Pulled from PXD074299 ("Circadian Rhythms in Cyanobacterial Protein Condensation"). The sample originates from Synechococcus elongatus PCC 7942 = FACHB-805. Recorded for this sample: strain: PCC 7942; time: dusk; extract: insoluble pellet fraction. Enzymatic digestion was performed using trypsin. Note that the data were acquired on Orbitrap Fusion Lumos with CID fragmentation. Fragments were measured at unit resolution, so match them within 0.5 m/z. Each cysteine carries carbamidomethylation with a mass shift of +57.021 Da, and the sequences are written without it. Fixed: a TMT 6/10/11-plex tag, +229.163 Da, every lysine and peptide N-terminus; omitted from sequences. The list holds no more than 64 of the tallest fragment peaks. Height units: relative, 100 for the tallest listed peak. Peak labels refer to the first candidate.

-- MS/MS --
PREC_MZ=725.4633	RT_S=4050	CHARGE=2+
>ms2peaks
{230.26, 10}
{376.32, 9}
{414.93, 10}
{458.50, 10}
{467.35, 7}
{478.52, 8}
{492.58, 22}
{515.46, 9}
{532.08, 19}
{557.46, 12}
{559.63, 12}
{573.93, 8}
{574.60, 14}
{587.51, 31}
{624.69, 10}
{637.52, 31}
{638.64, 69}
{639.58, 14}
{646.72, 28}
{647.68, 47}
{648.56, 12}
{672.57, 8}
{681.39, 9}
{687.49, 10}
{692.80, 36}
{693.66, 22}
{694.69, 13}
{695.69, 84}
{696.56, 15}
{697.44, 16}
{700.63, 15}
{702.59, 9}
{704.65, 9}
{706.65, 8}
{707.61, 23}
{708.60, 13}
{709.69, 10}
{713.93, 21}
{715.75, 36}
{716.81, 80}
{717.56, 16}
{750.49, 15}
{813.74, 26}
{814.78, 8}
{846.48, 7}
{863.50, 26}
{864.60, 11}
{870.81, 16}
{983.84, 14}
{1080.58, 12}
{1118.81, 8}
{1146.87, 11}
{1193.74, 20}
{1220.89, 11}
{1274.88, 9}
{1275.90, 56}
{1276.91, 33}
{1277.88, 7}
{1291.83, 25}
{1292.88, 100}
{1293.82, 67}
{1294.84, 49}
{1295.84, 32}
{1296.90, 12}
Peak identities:
467.35: y_3 +YER
637.52: y_5 +GL
750.49: y_6 +I
863.50: y_7 +L
587.51: b_1 +K
700.63: b_2 +L
813.74: b_3 +I
870.81: b_4 +G
983.84: b_5 +L
492.58: b_5++
1146.87: b_6 +Y
1275.90: b_7 +E
638.64: b_7++
846.48: y_7-NH3
559.63: a_1
672.57: a_2
1118.81: a_6
716.81: precursor-H2O++
814.78: b_3 13C
864.60: y_7 13C
1276.91: b_7 13C
Proposed peptides:
#1 KLIGLYER | 0.99
Modified residues: only the fixed ones
Chemical formula: C62[13C]8H118N14[15N]2O16
Matched intensity: 36%
Backbone bonds with an ion: 7 of 7
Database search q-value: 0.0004
Measured neutral mass: 1448.912 Da
Stretches of unproven order: none